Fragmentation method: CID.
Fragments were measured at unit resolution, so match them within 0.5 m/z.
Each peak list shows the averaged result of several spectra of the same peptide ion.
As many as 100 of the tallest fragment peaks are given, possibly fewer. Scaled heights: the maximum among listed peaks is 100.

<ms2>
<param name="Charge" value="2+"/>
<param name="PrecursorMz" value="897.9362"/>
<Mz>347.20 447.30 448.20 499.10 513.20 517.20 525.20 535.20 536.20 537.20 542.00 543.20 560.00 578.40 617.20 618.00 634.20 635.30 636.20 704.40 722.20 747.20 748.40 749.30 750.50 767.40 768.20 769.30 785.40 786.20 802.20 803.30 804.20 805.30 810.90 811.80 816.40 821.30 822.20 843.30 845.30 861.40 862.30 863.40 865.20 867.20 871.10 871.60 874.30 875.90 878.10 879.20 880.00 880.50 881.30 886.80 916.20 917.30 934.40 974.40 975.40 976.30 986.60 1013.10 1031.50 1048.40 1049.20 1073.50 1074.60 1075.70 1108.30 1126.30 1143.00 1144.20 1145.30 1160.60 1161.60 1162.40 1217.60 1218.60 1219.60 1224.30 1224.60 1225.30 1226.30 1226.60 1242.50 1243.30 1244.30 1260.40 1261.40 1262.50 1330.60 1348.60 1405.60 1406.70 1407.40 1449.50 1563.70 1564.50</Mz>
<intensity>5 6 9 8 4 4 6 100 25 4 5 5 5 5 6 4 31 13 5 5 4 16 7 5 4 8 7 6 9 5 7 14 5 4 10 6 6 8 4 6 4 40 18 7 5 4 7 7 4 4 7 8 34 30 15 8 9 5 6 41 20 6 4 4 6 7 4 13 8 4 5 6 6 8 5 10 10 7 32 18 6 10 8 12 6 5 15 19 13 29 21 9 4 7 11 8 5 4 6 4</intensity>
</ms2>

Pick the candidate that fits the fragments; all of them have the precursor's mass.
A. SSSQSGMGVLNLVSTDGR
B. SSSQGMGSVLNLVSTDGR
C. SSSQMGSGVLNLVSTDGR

Choose B, SSSQGMGSVLNLVSTDGR. Matched b and y ions by option: 20 for A, 24 for B and 21 for C.

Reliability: 0.99
Assigned peaks: 347.20: y3, 448.20: y4, 517.20: y5-H2O, 535.20: y5, 536.20: y5 M+1, 634.20: y6, 722.20: b8, 747.20: y7, 767.40: y15²⁺, 803.30: b9-H2O, 810.90: y16²⁺, 821.30: b9, 822.20: b9 M+1, 843.30: y8-H2O, 861.40: y8, 862.30: y8 M+1, 934.40: b10, 974.40: y9, 975.40: y9 M+1, 1048.40: b11, 1073.50: y10, 1074.60: y10 M+1, 1160.60: y11, 1217.60: y12, 1218.60: y12 M+1, 1242.50: b13-H2O, 1260.40: b13, 1261.40: b13 M+1, 1348.60: y13, 1405.60: y14, 1406.70: y14 M+1, 1563.70: b16, 1564.50: b16 M+1